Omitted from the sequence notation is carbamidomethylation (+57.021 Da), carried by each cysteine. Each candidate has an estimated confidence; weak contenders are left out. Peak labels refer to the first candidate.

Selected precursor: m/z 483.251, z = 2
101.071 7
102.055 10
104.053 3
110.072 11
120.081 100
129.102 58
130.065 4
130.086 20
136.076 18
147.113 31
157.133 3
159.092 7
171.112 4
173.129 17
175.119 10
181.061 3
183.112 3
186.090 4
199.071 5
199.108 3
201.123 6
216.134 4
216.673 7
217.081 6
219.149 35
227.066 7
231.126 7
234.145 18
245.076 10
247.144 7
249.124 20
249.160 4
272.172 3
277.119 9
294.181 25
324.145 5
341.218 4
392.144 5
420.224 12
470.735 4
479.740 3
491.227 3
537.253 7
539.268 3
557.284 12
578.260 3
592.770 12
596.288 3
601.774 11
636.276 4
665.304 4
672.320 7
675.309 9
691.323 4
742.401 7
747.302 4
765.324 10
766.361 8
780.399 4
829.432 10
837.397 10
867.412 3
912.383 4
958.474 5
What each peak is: 120.081 is imm. F; 129.102 is y1-H2O; 147.113 is y1; 294.181 is y2; 130.086 is y1-NH3; 837.397 is y7; 102.055 is imm. E; 766.361 is y6; 672.320 is b6; 183.112 is b2-NH3
Sequence: KAEDIDFK (confidence 99%)
Mods: none
Formula: C43H68N10O15
Calculated monoisotopic mass: 964.4866 Da
Share of listed intensity explained: 40%
Bond coverage: 4 of 7
Measured neutral mass: 964.487 Da
Order not fixed by the main ion series: E3-D6
Probable co-eluting peptide: VFEDESGKHWSK (3+, m/z 483.57): 234.145 is y2; 247.144 is b2; 420.224 is y3; 557.284 is y4; 742.401 is y6; 829.432 is y7; 958.474 is y8

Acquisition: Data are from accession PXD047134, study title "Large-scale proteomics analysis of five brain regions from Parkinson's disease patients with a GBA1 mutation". In terms of species, the sample is from Homo sapiens. Sample conditions: material: brain tissue; clinical group: idiopathic Parkinson's disease. Proteins were subjected to digestion with trypsin. Recorded with HCD fragmentation (instrument: Q Exactive HF).